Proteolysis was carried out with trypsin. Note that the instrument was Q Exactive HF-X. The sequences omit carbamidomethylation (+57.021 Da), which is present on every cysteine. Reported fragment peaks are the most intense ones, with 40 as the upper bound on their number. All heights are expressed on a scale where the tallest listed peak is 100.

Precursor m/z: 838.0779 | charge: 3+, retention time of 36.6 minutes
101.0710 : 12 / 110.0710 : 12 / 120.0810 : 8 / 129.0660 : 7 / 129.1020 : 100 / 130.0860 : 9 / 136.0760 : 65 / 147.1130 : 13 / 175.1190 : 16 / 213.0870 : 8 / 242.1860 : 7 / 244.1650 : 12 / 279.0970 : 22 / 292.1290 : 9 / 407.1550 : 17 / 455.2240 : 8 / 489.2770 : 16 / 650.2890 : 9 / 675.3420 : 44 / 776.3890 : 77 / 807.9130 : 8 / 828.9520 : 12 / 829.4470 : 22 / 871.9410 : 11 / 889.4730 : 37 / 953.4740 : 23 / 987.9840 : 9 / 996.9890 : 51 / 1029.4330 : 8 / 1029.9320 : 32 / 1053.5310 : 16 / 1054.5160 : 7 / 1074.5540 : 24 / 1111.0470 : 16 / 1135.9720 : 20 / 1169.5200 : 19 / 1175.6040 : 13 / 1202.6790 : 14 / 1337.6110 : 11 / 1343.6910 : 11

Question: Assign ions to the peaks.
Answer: y1 +R = 175.1190 | y4 +SNL = 489.2770 | y6 +GE = 675.3420 | y7 +T = 776.3890 | y8 +L = 889.4730 | y10 +GQ = 1074.5540 | y11 +T = 1175.6040 | y13 +PA = 1343.6910 | y15^2+ +RD = 807.9130 | y16^2+ +Q = 871.9410 | y17^2+ +Y = 953.4740 | y18^2+ +S = 996.9890 | y19^2+ +L = 1053.5310 | y20^2+ +D = 1111.0470 | b2 +GA = 129.0660 | b3 +Y = 292.1290 | b4 +D = 407.1550 | b10 = 1169.5200 | b12 +PA = 1337.6110 | y18-H2O^2+ = 987.9840 | a2 = 101.0710 | DP internal = 213.0870 | YD internal = 279.0970 | PATGQ internal = 455.2240 | Imm-Y = 136.0760

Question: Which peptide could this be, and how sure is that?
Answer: GAYDLSYQRDPATGQLTGESNLR (0.99)

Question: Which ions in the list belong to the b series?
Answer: b2, b3, b4, b10 and b12.